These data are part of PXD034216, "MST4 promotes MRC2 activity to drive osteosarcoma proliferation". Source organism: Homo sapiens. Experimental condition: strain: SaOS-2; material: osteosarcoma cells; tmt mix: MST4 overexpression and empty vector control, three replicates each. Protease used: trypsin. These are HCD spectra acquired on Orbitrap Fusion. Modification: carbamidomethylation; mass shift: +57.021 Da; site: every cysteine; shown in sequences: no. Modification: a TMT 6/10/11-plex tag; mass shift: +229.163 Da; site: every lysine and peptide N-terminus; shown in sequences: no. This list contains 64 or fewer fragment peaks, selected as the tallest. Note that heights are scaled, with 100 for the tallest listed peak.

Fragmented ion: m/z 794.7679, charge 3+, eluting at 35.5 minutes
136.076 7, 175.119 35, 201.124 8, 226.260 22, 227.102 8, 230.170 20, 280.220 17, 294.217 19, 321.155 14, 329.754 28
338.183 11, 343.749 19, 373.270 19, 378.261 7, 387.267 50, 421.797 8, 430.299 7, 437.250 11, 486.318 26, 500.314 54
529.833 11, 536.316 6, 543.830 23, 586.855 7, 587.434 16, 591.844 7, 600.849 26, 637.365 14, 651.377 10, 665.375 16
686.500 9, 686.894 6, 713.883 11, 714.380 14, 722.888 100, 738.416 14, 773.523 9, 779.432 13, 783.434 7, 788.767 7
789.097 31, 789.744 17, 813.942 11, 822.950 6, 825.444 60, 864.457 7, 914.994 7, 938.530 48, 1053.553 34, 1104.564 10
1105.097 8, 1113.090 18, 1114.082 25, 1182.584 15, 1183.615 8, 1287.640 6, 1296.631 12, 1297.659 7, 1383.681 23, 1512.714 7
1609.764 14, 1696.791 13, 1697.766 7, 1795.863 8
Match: KVSPESNEDISTTVVYR 0.99
Precursor mass error: -1.1 ppm; Explained intensity: 76%; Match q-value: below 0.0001; Source protein: Isoform 3 of Glutaminase kidney isoform, mitochondrial (GLS, O94925-3); Residues: 574-590; Taxon: Homo sapiens
Ions assigned: 136.076 imm(Y) | 175.119 y1+ | 201.124 int IS | 227.102 int PE | 230.170 intact tag | 294.217 b1++ | 321.155 y2-NH3+ | 338.183 y2+ | 343.749 b2++ | 378.261 b3-H2O++ | 387.267 b3++ | 437.250 y3+ | 500.314 b5++ | 536.316 y4+ | 543.830 b6++ | 587.434 b1+ | 591.844 b7-H2O++ | 600.849 b7++ | 637.365 y5+ | 665.375 b8++ | 686.500 b2+ | 713.883 b9-H2O++ | 714.380 b9-NH3++ | 722.888 b9++ | 738.416 y6+ | 773.523 b3+ | 779.432 b10++ | 788.767 precursor-H2O+++ | 789.097 precursor-NH3+++ | 813.942 b11-H2O++ | 822.950 b11++ | 825.444 y7+ | 864.457 b12-H2O++ | 914.994 b13-H2O++ | 938.530 y8+ | 1053.553 y9+ | 1182.584 y10+ | 1296.631 y11+ | 1383.681 y12+ | 1512.714 y13+ | 1609.764 y14+ | 1696.791 y15+ | 1795.863 y16+